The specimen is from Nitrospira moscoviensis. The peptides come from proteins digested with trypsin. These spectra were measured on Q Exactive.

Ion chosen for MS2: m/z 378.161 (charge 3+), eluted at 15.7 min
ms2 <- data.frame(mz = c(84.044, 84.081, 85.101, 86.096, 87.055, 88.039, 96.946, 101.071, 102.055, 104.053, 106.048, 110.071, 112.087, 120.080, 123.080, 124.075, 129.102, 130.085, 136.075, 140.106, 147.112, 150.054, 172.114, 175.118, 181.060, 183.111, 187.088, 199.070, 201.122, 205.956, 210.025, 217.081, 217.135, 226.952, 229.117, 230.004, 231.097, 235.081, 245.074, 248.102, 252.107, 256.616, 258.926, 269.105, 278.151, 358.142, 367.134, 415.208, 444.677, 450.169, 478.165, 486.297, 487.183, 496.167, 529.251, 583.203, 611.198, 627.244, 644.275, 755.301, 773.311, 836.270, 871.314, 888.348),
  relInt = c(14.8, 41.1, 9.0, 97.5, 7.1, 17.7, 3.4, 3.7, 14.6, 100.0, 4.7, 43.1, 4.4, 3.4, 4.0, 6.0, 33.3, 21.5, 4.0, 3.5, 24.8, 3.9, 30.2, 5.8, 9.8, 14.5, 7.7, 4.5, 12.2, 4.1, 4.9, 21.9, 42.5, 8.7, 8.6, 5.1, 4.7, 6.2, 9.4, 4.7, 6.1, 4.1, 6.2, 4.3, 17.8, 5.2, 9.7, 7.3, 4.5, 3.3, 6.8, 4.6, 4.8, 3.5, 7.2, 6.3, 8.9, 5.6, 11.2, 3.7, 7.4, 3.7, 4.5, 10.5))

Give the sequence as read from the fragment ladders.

Precursor m/z 378.161 at 3+ works out to 1131.461 Da neutral mass.

In the y series, reading runs from the C-terminus and begins at water plus a proton (19.018):
y1 147.112: +128.094 = K
y2 278.151: +131.039 = M
y3 415.208: +137.057 = H
y4 529.251: +114.043 = N
y5 644.275: +115.024 = D
y6 773.311: +129.036 = E
y7 888.348: +115.037 = D
Going from the last y ion to the whole peptide (MH+): 244.12 = a gap consistent with F + P, or L/I + M

Result: [244.12]DEDNHMK, incomplete where a mass is shown.

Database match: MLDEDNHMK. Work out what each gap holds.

ML weighs 244.125, for the gap of 244.12.
The peptide's calculated mass is 1131.469 Da.

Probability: 99%
Interpreted peaks:
147.112,y1
278.151,y2
415.208,y3
529.251,y4
644.275,y5
773.311,y6
888.348,y7
444.677,y7²⁺
129.102,y1-H2O
130.085,y1-NH3
256.616,y4-NH3²⁺
627.244,y5-NH3
755.301,y6-H2O
871.314,y7-NH3
217.135,a2
201.122,internal LD-CO
217.081,internal DE-CO
229.117,internal LD
245.074,internal DE
252.107,internal NH
269.105,internal HM
367.134,internal DNH
84.044,imm(E-H2O)
84.081,imm(K-NH3)
86.096,imm(L/I)
87.055,imm(N)
88.039,imm(D)
102.055,imm(E)
104.053,imm(M)
110.071,imm(H)